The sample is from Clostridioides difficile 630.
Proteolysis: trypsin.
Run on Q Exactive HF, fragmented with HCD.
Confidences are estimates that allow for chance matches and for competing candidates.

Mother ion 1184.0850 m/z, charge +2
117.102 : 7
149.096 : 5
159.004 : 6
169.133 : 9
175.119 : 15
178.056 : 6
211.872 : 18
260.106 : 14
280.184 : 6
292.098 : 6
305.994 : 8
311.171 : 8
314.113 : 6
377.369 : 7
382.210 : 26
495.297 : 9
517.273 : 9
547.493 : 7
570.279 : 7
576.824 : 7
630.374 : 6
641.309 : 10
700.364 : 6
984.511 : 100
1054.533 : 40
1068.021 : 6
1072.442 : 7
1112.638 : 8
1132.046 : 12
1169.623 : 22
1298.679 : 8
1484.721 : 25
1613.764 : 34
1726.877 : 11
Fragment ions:
y1 +R: 175.119
y4 +NLD: 517.273
y8: 984.511
y10 +GK: 1169.623
y11 +E: 1298.679
y13 +GE: 1484.721
y14 +E: 1613.764
y15 +I: 1726.877
y19^2+: 1054.533
b2 +VC[+57.0215]: 260.106
b5 +PVN: 570.279
b6 +A: 641.309
int(PVN): 311.171
int(PVNA): 382.210
Proposed sequence: VC[+57.0215]PVNAIEGEEGKPQEINLDR
Confidence in the match: 99%
Other possibilities: none found
Theoretical neutral mass: 2366.1536 Da | Intensity explained: 68% | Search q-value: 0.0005 | Order not fixed by the main ion series: V1-C2, P3-N5, G9-E10, G12-K13, P14-I17, N18-D20